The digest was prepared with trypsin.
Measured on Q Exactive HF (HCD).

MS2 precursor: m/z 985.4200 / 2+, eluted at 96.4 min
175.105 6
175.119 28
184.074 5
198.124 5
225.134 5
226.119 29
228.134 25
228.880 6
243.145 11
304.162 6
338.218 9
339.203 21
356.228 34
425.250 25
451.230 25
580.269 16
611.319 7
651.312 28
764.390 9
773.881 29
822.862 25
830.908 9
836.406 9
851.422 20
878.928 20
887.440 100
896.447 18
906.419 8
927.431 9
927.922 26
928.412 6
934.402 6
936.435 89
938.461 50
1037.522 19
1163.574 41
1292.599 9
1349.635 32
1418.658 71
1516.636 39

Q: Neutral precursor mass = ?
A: By the relation M = (m/z − 1.00728) × 2, M is 1968.825 Da.

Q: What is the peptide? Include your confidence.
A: LNKS[Phospho]GEGS[Phospho]VSSLAEFER, 0.99

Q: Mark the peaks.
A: y1 (175.119) | b2 (228.134) | internal NK (243.145) | y2 (304.162) | b3-H2O (338.218) | b3-NH3 (339.203) | b3 (356.228) | b4-H3PO4 (425.250) | y3 (451.230) | y4 (580.269) | b6-H3PO4 (611.319) | y5 (651.312) | y6 (764.390) | y15-H3PO4++ (822.862) | y7 (851.422) | b9-H3PO4 (934.402) | precursor-H3PO4++ (936.435) | y8 (938.461) | y9 (1037.522) | y11-H3PO4 (1163.574) | b13-H3PO4 (1292.599) | y13-H3PO4 (1349.635) | y14-H3PO4 (1516.636)

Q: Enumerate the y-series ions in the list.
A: y1, y2, y3, y4, y5, y6, y7, y8 and y9.

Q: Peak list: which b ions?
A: b2 and b3.